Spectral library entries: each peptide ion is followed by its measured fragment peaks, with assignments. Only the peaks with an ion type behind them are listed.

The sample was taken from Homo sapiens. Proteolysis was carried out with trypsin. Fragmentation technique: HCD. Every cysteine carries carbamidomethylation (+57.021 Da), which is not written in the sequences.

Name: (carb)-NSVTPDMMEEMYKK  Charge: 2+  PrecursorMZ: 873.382
1402.606: 38.89 = y11
1301.559: 100.00 = y10
1204.507: 9.29 = y9
1089.478: 13.61 = y8
958.439: 10.69 = y7
827.397: 9.50 = y6
733.253: 10.24 = internal-PDMMEE
701.807: 17.71 = y11^2
698.356: 8.76 = y5
651.282: 33.22 = y10^2
569.313: 12.18 = y4
445.205: 33.54 = b4
438.271: 7.91 = y3
428.177: 16.04 = b4-NH3
427.194: 7.75 = b4-H2O
344.157: 31.78 = b3
327.130: 10.18 = b3-NH3
326.146: 43.76 = b3-H2O
316.162: 7.95 = a3
288.156: 18.09 = internal-SVT
275.208: 7.49 = y2
245.088: 49.80 = b2
227.078: 56.39 = b2-H2O
213.087: 8.17 = internal-PD
201.124: 14.36 = internal-VT
187.108: 7.30 = internal-SV
158.056: 14.25 = b1
147.113: 8.00 = y1
129.103: 15.97 = y1-H2O
Chance of being right: 0.99

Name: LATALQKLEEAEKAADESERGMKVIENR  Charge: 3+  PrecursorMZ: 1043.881
1330.672: 35.05 = y23^2
1322.146: 16.49 = y23-NH3^2
1266.649: 71.79 = y22^2
1202.594: 100.00 = y21^2
1146.053: 68.81 = y20^2
1081.530: 39.06 = y19^2
1038.202: 62.02 = prec-NH3^3
1037.873: 27.96 = prec-H2O^3
1006.178: 6.37 = y27^3
968.572: 6.57 = b9
948.819: 14.97 = y25^3
916.963: 18.36 = y16^2
908.464: 6.39 = y16-NH3^2
852.921: 16.54 = y15^2
839.534: 20.52 = b8
724.370: 55.37 = y12^2
598.356: 8.20 = b6
580.346: 6.64 = b6-H2O
551.811: 14.77 = y9^2
470.297: 19.48 = b5
452.287: 16.74 = b5-H2O
442.304: 7.10 = a5
414.235: 6.49 = internal-TALQ
357.213: 33.83 = b4
339.202: 25.87 = b4-H2O
313.186: 6.28 = internal-ALQ
289.162: 36.97 = y2
286.176: 17.20 = b3
268.165: 20.02 = b3-H2O
242.149: 13.80 = internal-LQ
185.128: 6.48 = b2
175.119: 8.90 = y1
Chance of being right: 0.99

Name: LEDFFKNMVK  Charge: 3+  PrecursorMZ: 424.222
766.430: 17.29 = y6
619.357: 16.77 = y5
579.284: 25.90 = y9^2
570.280: 22.81 = y9-H2O^2
514.764: 19.93 = y8^2
491.264: 17.21 = y4
457.249: 16.55 = y7^2
392.145: 8.05 = internal-EDF
383.717: 4.96 = y6^2
358.161: 5.59 = b3
345.156: 5.55 = internal-NMV
246.180: 10.82 = y2
243.131: 12.30 = b2
215.138: 37.38 = a2
147.112: 74.61 = y1
130.086: 49.39 = y1-NH3
129.102: 98.83 = y1-H2O
120.081: 100.00 = Imm-F
104.053: 18.29 = Imm-M
102.055: 43.80 = Imm-E
Chance of being right: 0.99

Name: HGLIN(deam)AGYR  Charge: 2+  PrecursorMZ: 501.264
864.459: 28.61 = y8
807.439: 8.67 = y7
694.354: 13.48 = y6
646.333: 6.77 = b7-H2O
581.269: 25.37 = y5
564.242: 4.32 = y5-NH3
536.287: 4.94 = b5
492.260: 6.30 = prec-H2O^2
466.242: 64.06 = y4
449.215: 3.83 = y4-NH3
421.257: 5.15 = b4
395.203: 3.43 = y3
321.156: 3.91 = y2-NH3
308.172: 19.02 = b3
290.162: 21.55 = b3-H2O
244.093: 4.56 = internal-N(deam)AG
195.088: 49.12 = b2
187.072: 4.57 = internal-N(deam)A
175.119: 34.01 = y1
171.113: 3.55 = internal-GL
167.094: 9.41 = a2
158.093: 10.05 = y1-NH3
143.118: 7.16 = internal-GL-CO
136.076: 20.95 = Imm-Y
112.088: 4.83 = Imm-R-NH3
110.072: 100.00 = Imm-H
Chance of being right: 0.99